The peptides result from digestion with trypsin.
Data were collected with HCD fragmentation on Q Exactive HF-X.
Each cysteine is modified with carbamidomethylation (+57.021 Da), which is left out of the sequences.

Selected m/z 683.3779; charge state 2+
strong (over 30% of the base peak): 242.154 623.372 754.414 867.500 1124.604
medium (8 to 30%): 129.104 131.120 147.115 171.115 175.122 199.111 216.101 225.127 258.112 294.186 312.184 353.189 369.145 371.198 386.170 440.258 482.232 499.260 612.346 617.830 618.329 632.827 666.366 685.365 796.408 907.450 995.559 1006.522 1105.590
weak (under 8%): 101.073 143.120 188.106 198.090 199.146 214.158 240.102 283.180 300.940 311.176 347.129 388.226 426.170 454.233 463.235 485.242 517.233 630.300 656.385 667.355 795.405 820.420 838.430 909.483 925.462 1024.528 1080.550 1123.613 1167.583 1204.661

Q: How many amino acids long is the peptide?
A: 11 residues.

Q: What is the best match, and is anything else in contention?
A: IQEQLMPTIHR
Confidence in the match: high, 99%

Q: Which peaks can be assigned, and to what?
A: y_1 (175.122), y_2 (312.184), y_5 (623.372), y_6 (754.414), y_7 (867.500), y_8 (995.559), y_9 (1124.604), b_2 (242.154), b_3 (371.198), b_4 (499.260), b_5 (612.346), y_10-H2O(2+) (617.830), b_2-NH3 (225.127), b_3-H2O (353.189), b_4-NH3 (482.232), a_2 (214.158), internal PT-CO (171.115), internal PT (199.111), internal QE-H2O (240.102), internal QE (258.112), internal QEQ (386.170), imm. Q (101.073), y_10-H2O(2+) 13C (618.329)

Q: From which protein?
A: DEAD-box ATP-dependent RNA helicase CshB (cshB, A0A1D2K914, Brochothrix thermosphacta), residues 32 to 42.

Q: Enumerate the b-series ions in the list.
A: b2, b3, b4 and b5.

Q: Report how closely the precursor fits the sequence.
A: Error in ppm: +13.0 (calculated m/z 683.3690).

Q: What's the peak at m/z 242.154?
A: Peak at m/z 242.154, assigned b_2: the first 2 residues (IQ), charge 1+.